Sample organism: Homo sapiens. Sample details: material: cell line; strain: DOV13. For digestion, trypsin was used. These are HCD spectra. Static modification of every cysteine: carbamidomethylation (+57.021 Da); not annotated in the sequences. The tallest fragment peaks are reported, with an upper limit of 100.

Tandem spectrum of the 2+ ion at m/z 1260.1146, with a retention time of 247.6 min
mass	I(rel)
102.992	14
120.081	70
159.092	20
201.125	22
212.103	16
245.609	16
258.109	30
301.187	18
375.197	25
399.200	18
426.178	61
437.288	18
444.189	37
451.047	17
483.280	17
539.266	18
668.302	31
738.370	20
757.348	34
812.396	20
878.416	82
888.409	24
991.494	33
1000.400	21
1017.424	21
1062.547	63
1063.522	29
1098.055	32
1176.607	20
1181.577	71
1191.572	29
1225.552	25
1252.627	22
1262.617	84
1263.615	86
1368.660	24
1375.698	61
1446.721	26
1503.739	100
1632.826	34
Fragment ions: {"375.197": "y3+", "878.416": "y8+", "991.494": "y9+", "1062.547": "y10+", "1191.572": "y11+", "1262.617": "y12+", "1375.698": "y13+", "1446.721": "y14+", "1503.739": "y15+", "258.109": "b2+", "444.189": "b3+", "757.348": "b6+", "888.409": "b7+", "426.178": "b3-H2O+", "539.266": "b4-H2O+", "668.302": "b5-H2O+", "159.092": "W immonium", "1263.615": "y12+ 13C"}
Candidate peptides: {"EQWLEAMQGAIAEALSTSEVAER": "99%"}
Theoretical neutral mass: 2518.2010 Da; Error: +5.4 ppm; Bonds covered: 13 of 22; Protein match: Arf-GAP with Rho-GAP domain, ANK repeat and PH domain-containing protein 1 (ARAP1, Q96P48); Precursor neutral mass: 2518.215 Da; Residues whose order the peaks leave open: E1-Q2, L4-A6, S16-V20, A21-R23